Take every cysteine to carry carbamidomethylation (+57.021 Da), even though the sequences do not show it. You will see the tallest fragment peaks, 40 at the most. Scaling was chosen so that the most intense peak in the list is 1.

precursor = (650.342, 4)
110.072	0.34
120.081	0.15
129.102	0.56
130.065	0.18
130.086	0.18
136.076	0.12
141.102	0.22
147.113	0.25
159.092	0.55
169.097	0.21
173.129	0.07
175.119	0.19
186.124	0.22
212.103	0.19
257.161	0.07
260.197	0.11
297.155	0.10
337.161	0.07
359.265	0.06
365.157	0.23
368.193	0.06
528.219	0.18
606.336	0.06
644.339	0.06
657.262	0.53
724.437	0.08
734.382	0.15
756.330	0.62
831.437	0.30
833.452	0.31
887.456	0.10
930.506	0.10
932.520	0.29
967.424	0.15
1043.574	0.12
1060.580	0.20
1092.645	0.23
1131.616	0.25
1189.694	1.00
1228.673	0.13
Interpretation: [+42.0106]-ANHYEVPNWAGKPPTGLHLDVLK
Confidence: 0.99
Close rivals: n/a
Formula: C120H180N32O33; Monoisotopic mass: 2597.3391 Da; Backbone bonds with an ion: 11 of 22; Observed mass: 2597.339 Da
Annotation: 110.072 imm. H, 129.102 y1-H2O+, 130.086 y1-NH3+, 136.076 imm. Y, 147.113 y1+, 159.092 imm. W, 186.124 internal GK, 212.103 internal PN, 257.161 internal AGK, 260.197 y2+, 337.161 a3+, 359.265 y3+, 365.157 b3+, 528.219 b4+, 657.262 b5+, 724.437 y6+, 756.330 b6+, 967.424 b8+, 1092.645 y10+, 1189.694 y11+

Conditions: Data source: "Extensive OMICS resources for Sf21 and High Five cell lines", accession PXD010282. The study's record names Spodoptera frugiperda and Trichoplusia ni. Conditions of this sample: strain: Sf21; material: cells; extract: tryptic peptides, high pH reversed-phase prefractionated; method: MaxQuant Andromeda peak list, HCD FTMS. The proteins had been digested by trypsin. Peaks come from MaxQuant's processed lists, in which most multiply charged fragments are given as 1+.